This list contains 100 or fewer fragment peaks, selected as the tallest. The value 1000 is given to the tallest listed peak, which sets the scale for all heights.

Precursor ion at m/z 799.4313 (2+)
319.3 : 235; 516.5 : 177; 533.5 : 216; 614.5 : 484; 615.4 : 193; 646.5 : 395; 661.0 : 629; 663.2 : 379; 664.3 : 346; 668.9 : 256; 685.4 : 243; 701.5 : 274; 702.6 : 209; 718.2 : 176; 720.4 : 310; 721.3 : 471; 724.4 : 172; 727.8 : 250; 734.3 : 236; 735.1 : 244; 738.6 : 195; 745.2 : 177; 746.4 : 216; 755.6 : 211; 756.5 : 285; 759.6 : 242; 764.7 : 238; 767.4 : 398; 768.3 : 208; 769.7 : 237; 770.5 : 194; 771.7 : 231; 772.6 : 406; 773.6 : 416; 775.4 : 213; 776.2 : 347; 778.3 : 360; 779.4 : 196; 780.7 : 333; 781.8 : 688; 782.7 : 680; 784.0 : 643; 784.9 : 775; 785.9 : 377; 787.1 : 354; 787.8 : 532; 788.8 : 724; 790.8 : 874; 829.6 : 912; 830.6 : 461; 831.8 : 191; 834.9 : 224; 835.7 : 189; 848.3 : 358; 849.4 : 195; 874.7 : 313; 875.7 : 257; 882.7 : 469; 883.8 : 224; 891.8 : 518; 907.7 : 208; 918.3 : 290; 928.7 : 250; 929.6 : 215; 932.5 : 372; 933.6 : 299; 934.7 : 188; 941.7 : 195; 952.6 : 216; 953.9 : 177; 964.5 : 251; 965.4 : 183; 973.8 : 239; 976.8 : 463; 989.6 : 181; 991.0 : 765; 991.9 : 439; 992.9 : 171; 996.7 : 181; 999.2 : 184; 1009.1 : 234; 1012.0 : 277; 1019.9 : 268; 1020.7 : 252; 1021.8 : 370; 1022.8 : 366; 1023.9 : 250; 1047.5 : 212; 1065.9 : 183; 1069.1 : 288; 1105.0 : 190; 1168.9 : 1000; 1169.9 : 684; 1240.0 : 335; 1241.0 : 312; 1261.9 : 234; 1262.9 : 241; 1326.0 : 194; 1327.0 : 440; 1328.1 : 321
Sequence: ASLSAFM[+15.9949]DILTLATK
Estimated probability: 99%
Mods: oxidation on M7
Chemical formula: C71H120N16O23S
Monoisotopic mass: 1596.8433 Da
Precursor error: +3.0 ppm
Explained intensity: 20%
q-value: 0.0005
Neutral mass: 1596.848 Da
Explained peaks:
- y10, 1168.9
- prec-H2O++, 790.8
- y10 M+1, 1169.9
- y12, 1327.0
- y6, 646.5
- y9, 1021.8
- y11, 1240.0
- y12 M+1, 1328.1
- y8, 874.7
- y11 M+1, 1241.0
- y7, 759.6
- y3, 319.3
- b12-H2O, 1261.9
- y5, 533.5
- b9, 952.6
- b10, 1065.9
- y5-NH3, 516.5
- b7, 724.4

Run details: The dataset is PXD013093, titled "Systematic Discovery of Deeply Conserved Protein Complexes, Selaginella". The biological source of the sample is Selaginella moellendorffii. Conditions of this sample: run type: fraction series; material: green tissue; extract: native protein extract, size exclusion chromatography; fraction: SEC fraction 23. Digested with trypsin. MS/MS acquired on Orbitrap Fusion Lumos. The fragment scans are low resolution (about ±0.5 m/z).